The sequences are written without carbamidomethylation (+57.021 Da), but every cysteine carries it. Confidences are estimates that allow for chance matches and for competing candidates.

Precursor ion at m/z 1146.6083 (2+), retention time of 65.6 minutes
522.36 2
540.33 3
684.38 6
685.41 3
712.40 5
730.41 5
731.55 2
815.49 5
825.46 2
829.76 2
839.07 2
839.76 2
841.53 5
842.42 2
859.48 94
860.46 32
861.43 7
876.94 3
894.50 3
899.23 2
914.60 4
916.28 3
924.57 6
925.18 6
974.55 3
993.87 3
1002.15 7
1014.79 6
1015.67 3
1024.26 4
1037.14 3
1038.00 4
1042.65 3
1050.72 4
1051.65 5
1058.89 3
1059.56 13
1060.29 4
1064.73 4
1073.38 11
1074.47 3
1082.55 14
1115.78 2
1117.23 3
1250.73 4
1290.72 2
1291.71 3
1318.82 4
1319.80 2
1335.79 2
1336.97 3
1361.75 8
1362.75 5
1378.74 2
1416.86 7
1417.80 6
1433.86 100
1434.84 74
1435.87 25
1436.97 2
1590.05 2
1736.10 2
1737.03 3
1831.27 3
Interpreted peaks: b5-H2O 522.36, b5 540.33, a7 730.41, y8-H2O 841.53, y8 859.48, y8 iso1 860.46, y15(2+) 876.94, b8 914.60, y9 974.55, b9 1042.65, b19(2+) 1073.38, y11 1250.73, b11 1318.82, b11 iso1 1319.80, y12-NH3 1361.75, y12-NH3 iso1 1362.75, y12 1378.74, b12-NH3 1416.86, b12-NH3 iso1 1417.80, b12 1433.86, b12 iso1 1434.84
Possible identities:
1) AIQKVFARQIYDSRGNPTVE 0.90
Mods: none | Elemental formula: C101H162N30O31 | Cleavages seen: 6 of 19 | Protein: Enolase 1-1 (eno101, P40370) | Residues: 2-21 | Species: Schizosaccharomyces pombe | Precursor neutral mass: 2291.202 Da | Residues the ladder does not order: A1-V5, F6-R8, I10-Y11, S13-V19

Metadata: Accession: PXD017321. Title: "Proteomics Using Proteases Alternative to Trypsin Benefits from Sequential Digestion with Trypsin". The material is from Schizosaccharomyces pombe OY26. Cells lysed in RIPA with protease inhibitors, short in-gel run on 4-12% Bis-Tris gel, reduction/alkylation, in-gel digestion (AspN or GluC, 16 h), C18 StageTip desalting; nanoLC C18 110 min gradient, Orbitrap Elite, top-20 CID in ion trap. Digestion of the proteins employed Glu-C. How were the spectra acquired? On LTQ Orbitrap Elite, using CID. Fragment tolerance: 0.5 m/z.